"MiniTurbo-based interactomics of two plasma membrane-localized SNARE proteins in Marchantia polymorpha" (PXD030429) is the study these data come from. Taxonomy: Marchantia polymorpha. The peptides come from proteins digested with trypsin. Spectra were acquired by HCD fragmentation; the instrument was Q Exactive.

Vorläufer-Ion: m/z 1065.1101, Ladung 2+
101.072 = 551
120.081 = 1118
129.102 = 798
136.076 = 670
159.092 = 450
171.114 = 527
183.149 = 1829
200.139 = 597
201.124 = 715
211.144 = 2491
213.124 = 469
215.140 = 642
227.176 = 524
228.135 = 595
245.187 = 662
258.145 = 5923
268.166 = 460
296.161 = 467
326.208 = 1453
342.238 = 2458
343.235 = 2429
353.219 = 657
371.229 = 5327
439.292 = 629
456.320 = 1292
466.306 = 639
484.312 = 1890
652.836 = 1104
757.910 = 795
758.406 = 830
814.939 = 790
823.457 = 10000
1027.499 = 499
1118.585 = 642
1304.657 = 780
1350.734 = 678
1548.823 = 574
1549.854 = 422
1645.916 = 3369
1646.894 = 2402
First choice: SGLLLPPTPILRDNNWPLL (very likely, 90%)
Peptide ends: one end was not made by the enzyme
Matched peaks:
159.092	immonium W
171.114	int(GL)
183.149	int(LP-CO)
211.144	int(LP)
227.176	y2-H2O
245.187	y2
258.145	b3
296.161	int(PPT)
342.238	y3
343.235	a4
353.219	b4-H2O
371.229	b4
456.320	a5
466.306	b5-H2O
484.312	b5
814.939	y14-NH3^2+
823.457	y14^2+
1350.734	y11
1645.916	y14